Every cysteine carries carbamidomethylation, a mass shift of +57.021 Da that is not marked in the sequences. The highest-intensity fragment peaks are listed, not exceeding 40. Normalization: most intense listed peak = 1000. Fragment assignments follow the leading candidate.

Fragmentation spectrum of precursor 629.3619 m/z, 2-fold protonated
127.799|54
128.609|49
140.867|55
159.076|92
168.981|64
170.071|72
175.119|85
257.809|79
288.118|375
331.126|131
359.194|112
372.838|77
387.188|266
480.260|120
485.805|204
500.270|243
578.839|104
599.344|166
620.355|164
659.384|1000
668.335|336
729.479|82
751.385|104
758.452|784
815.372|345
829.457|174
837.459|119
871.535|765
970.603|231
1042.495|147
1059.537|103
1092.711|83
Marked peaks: 175.119 -> y1, 659.384 -> y6, 758.452 -> y7, 871.535 -> y8, 970.603 -> y9, 485.805 -> y9++, 578.839 -> y11++, 159.076 -> b2, 288.118 -> b3, 387.188 -> b4, 500.270 -> b5, 599.344 -> b6, 359.194 -> a4, 620.355 -> parent-H2O++
Leading candidate: TGEVLVGEVAKR [0.99]
PTMs: none | Calculated monoisotopic mass: 1256.7089 Da | Precursor error: +0.3 ppm | Intensity explained: 68% | Protein: Chaperone protein DnaK (dnaK, A0A0D8FY77) | Protein positions: 45-56 | Species: Ferrimicrobium acidiphilum | Observed mass: 1256.709 Da
Likely also present: SENLM(+15.99)STSFAR (2+), giving 331.126 -> b3, 480.260 -> y4, 668.335 -> y6, 815.372 -> y7, 1042.495 -> y9

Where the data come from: organism=Ferrimicrobium acidiphilum DSM 19497. Sample details: strain: DSM 19497; material: cells. Cleavage enzyme: trypsin. These are HCD spectra acquired on Orbitrap Fusion.